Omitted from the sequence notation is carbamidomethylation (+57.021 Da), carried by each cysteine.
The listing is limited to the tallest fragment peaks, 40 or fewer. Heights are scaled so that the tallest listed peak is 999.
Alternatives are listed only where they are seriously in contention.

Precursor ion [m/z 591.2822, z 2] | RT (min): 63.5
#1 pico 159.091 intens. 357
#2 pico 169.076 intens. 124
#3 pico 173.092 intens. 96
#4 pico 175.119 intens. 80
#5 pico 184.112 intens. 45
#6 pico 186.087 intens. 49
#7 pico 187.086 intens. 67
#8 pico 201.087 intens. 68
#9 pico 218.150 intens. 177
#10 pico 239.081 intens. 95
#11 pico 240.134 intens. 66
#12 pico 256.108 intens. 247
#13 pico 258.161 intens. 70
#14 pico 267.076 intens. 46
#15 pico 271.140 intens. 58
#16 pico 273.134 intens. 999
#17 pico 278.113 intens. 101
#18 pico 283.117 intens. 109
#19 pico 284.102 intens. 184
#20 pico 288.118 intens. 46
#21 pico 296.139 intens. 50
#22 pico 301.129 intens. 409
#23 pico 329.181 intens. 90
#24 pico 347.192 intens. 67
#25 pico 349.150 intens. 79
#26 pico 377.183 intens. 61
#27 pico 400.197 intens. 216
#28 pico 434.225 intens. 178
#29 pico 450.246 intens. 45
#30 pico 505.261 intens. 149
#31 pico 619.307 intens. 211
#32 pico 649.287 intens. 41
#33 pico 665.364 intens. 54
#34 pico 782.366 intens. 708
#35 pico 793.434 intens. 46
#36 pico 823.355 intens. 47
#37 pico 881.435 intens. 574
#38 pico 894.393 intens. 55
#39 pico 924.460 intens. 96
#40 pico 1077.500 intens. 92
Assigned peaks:
218.150 y2+
347.192 y3+
434.225 y4+
505.261 y5+
619.307 y6+
782.366 y7+
881.435 y8+
301.129 b2+
400.197 b3+
329.181 y3-H2O+
283.117 b2-H2O+
284.102 b2-NH3+
273.134 a2+
173.092 internal EA-CO
186.087 internal NA
201.087 internal EA
278.113 internal YN
288.118 internal ASE
349.150 internal YNA
377.183 internal VYN
159.091 imm(W)
Peptide matches: {"NWVYNASEAK": "99%"}
Mods: none
Calculated monoisotopic mass: 1180.5513 Da
Precursor mass error: -1.2 ppm
Share of listed intensity explained: 78%
Bonds covered: 7 of 9
From protein: Glutamate synthase family protein (SPO3272, Q5LND9)
Residues: 93-102
Stretches of unproven order: N1-W2, A9-K10

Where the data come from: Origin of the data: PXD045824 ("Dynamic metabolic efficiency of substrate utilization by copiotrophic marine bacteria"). The study covers Alteromonas macleodii and Ruegeria pomeroyi DSS-3. Experimental condition: strain: DSS-3; material: cells; medium: acetate. Protease used: trypsin. Instrument for these spectra: Orbitrap Fusion.